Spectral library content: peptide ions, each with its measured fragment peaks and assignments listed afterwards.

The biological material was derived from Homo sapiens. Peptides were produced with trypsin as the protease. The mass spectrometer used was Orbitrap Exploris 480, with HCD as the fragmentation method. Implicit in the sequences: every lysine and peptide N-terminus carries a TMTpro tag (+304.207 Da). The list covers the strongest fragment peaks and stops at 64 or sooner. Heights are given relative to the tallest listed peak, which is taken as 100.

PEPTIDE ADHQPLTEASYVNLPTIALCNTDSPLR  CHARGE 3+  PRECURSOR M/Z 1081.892
#1 110.071 11 [Imm-H]
#2 136.076 19 [Imm-Y]
#3 171.113 8 [internal PT-CO]
#4 175.119 25 [y1]
#5 181.097 11 [internal PT-H2O]
#6 183.149 14 [internal PL-CO]
#7 199.108 8 [internal PT]
#8 211.144 9 [internal PL]
#9 230.170 10
#10 233.181 6
#11 294.181 21 [internal PLT-H2O]
#12 305.214 9 [intact tag]
#13 306.160 6
#14 312.192 13 [internal PLT]
#15 323.186 18
#16 364.705 7
#17 368.229 9 [y3-NH3]
#18 376.251 10 [b1]
#19 378.702 70 [b4++]
#20 383.229 9 [internal PTIA]
#21 385.256 7 [y3]
#22 418.299 14
#23 423.224 8
#24 427.228 15 [b5++]
#25 441.234 11 [internal PLTE]
#26 451.320 7
#27 469.774 8
#28 472.288 69 [y4]
#29 483.770 26 [b6++]
#30 491.279 32 [b2]
#31 512.273 8 [internal PLTEA]
#32 525.289 18 [b7-H2O++]
#33 534.294 11 [b7++]
#34 565.367 10
#35 581.294 6
#36 587.315 6 [y5]
#37 589.810 17 [b8-H2O++]
#38 590.311 19 [b8-H2O++ 13C]
#39 598.816 17 [b8++]
#40 599.316 18 [b8++ 13C]
#41 600.345 10 [a3]
#42 628.337 49 [b3]
#43 634.333 28 [b9++]
#44 645.364 14
#45 668.845 40 [b10-H2O++]
#46 669.346 46 [b10-H2O++ 13C]
#47 677.851 19 [b10++]
#48 728.404 17 [a4]
#49 750.379 11 [b11-H2O++]
#50 750.876 11 [b11-NH3++]
#51 756.396 100 [b4]
#52 835.497 9
#53 905.412 11 [y8]
#54 907.421 12
#55 1018.500 11 [y9]
#56 1089.537 23 [y10]
#57 1216.554 12
#58 1303.672 8 [y12]
#59 1400.722 64 [y13]
#60 1401.725 67 [y13 13C]
#61 1500.712 7
#62 1627.846 11 [y15]
#63 1628.853 12 [y15 13C]
#64 2004.003 8
Assignment confidence: 0.99

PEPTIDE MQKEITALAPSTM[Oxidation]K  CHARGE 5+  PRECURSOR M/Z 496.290
#1 110.071 90
#2 120.081 26
#3 136.076 15
#4 139.087 12
#5 141.102 8
#6 145.097 16
#7 157.097 13
#8 157.134 13
#9 167.082 13
#10 173.092 36
#11 175.119 22
#12 185.092 14
#13 185.129 15
#14 194.648 9
#15 197.129 14
#16 215.139 7
#17 230.170 19
#18 233.181 8
#19 267.683 19
#20 268.129 9
#21 268.166 7 [internal ITA-H2O]
#22 286.176 29 [internal ITA]
#23 305.215 78 [intact tag]
#24 323.225 19
#25 348.257 20
#26 359.240 7
#27 376.288 10
#28 388.288 56
#29 404.283 16
#30 405.314 7
#31 408.261 12 [a1]
#32 410.249 10 [y5-CH4SO++]
#33 418.299 7
#34 435.273 7
#35 436.255 65 [b1]
#36 442.248 35 [y5++]
#37 451.320 77 [y1]
#38 453.282 22
#39 455.612 8
#40 472.324 7
#41 484.815 17
#42 498.812 75 [b3++]
#43 526.271 16
#44 534.357 16 [y2-CH4SO]
#45 538.353 15
#46 549.336 27
#47 562.352 10
#48 562.832 9
#49 563.333 100 [b4++]
#50 564.312 9 [b2]
#51 586.331 8
#52 598.356 18 [y2]
#53 619.875 12 [b5++]
#54 635.410 9
#55 670.400 9 [b6++]
#56 699.403 10 [y3]
#57 705.917 9 [b7++]
#58 722.438 15 [y4-CH4SO]
#59 722.830 11
#60 736.425 8
#61 786.433 11 [y4]
#62 819.490 20 [y5-CH4SO]
#63 883.489 14 [y5]
#64 970.538 8
Assignment confidence: 0.99

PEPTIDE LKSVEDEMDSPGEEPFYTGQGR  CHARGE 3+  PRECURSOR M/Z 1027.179
#1 110.071 14
#2 120.081 11 [Imm-F]
#3 136.076 14 [Imm-Y]
#4 152.057 6
#5 155.082 11 [internal PG]
#6 173.150 6
#7 175.119 21 [y1]
#8 217.134 9 [internal PF-CO]
#9 226.118 7
#10 226.664 8
#11 230.171 24
#12 232.141 10 [y2]
#13 232.178 5
#14 233.181 12
#15 245.129 9 [internal PF]
#16 248.194 6
#17 284.125 15 [internal PGE]
#18 305.215 28 [intact tag]
#19 388.289 15
#20 390.304 10 [a1]
#21 408.192 6 [internal PFY]
#22 413.167 11 [internal PGEE]
#23 417.221 20 [y4]
#24 418.299 22 [b1]
#25 425.803 7 [b2++]
#26 451.320 11
#27 469.319 7 [b3++]
#28 504.857 7
#29 509.238 5 [internal PFYT]
#30 518.268 19 [y5]
#31 518.856 6 [b4++]
#32 583.374 7 [b5++]
#33 640.889 31 [b6++]
#34 681.331 17 [y6]
#35 695.486 10
#36 705.413 13 [b7++]
#37 705.912 14 [b7++ 13C]
#38 828.447 21 [b9++]
#39 849.570 5
#40 857.964 8
#41 863.457 9
#42 871.960 11 [b10++]
#43 908.429 12 [y8-NH3]
#44 925.453 100 [y8]
#45 963.441 7
#46 1036.486 7 [y9-H2O]
#47 1054.495 18 [y9]
#48 1120.634 10
#49 1125.647 6
#50 1183.537 11 [y10]
#51 1240.562 17 [y11]
#52 1337.611 48 [y12]
#53 1424.643 62 [y13]
#54 1495.752 8
#55 1500.767 6
#56 1501.767 8
#57 1539.673 15 [y14]
#58 1570.781 5
#59 1670.711 5 [y15]
#60 1781.722 6
#61 1782.753 9
#62 1799.752 15 [y16]
#63 2385.632 8
#64 2468.763 5
Assignment confidence: 0.99

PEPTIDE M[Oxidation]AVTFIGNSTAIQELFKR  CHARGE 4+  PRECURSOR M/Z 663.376
#1 110.071 12
#2 120.081 100 [Imm-F]
#3 136.076 17
#4 143.118 4
#5 159.092 4
#6 175.119 16 [y1]
#7 183.113 5 [internal VT-H2O]
#8 183.149 4
#9 185.093 4
#10 201.123 4 [internal VT]
#11 212.103 4
#12 221.129 9 [internal TF-CO]
#13 226.629 4
#14 230.114 3
#15 230.170 15
#16 233.165 6 [internal FI-CO]
#17 233.180 6
#18 235.108 3
#19 249.123 4 [internal TF]
#20 261.160 3 [internal FI]
#21 272.172 6
#22 297.684 7
#23 305.215 17 [intact tag]
#24 311.681 3
#25 323.225 4
#26 331.203 4
#27 353.199 12
#28 362.205 7 [internal TFI]
#29 388.253 5
#30 388.289 14
#31 404.284 6
#32 418.299 5
#33 451.320 31
#34 452.250 14 [b1]
#35 459.289 4 [b2-CH4SO]
#36 495.292 6 [a2]
#37 523.287 31 [b2]
#38 538.352 4
#39 548.372 5
#40 551.283 4
#41 558.358 4 [b3-CH4SO]
#42 562.839 3 [y6++]
#43 565.368 4
#44 594.361 4 [a3]
#45 622.355 27 [b3]
#46 641.394 5
#47 651.436 4
#48 654.899 4 [y8++]
#49 659.405 5 [b4-CH4SO]
#50 687.896 4
#51 705.388 17 [b4-H2O]
#52 706.949 5
#53 723.401 19 [b4]
#54 748.942 4 [y10++]
#55 806.472 6 [b5-CH4SO]
#56 825.960 5 [y12-NH3++]
#57 834.472 12 [y12++]
#58 852.458 4 [b5-H2O]
#59 870.476 12 [b5]
#60 1124.677 5 [y6]
#61 1512.822 5
#62 2385.215 4
#63 2385.521 4
#64 2468.984 5
Assignment confidence: 0.99

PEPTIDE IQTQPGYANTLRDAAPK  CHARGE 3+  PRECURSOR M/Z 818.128
#1 110.071 47
#2 120.081 13
#3 136.076 25 [Imm-Y]
#4 152.057 8
#5 155.082 10 [internal PG]
#6 158.093 8
#7 175.119 23
#8 179.170 8
#9 212.103 12 [internal QT-H2O]
#10 230.114 13 [internal QT]
#11 230.170 85
#12 232.177 14
#13 233.180 38
#14 304.211 7
#15 305.215 92 [intact tag]
#16 323.226 11
#17 340.162 8
#18 388.288 25
#19 390.304 49 [a1]
#20 393.255 8
#21 418.299 100 [b1]
#22 451.320 41 [y1]
#23 540.849 9
#24 546.357 52 [b2]
#25 548.373 95 [y2]
#26 554.846 25
#27 611.388 8
#28 619.411 25 [y3]
#29 629.395 9 [b3-H2O]
#30 647.404 26 [b3]
#31 664.432 13
#32 690.447 15 [y4]
#33 696.405 12
#34 718.435 8
#35 747.467 22 [a4]
#36 753.451 9
#37 757.452 16 [b4-H2O]
#38 775.464 58 [b4]
#39 805.475 12 [y5]
#40 833.465 12
#41 839.465 18 [y13++]
#42 926.542 8
#43 988.486 8
#44 1018.047 9 [y16++]
#45 1069.506 15
#46 1108.685 11
#47 1146.625 23
#48 1166.561 29
#49 1360.787 7 [y10]
#50 1505.781 8
#51 1517.791 23
#52 1521.803 17
#53 1522.810 22
#54 1580.880 10 [y12]
#55 1677.928 62 [y13]
#56 1746.899 10
#57 1749.901 8
#58 1752.917 10
#59 1861.945 8
#60 1874.956 8
#61 2126.129 11
#62 2130.111 11
#63 2138.139 14
#64 2469.012 12
Assignment confidence: 0.99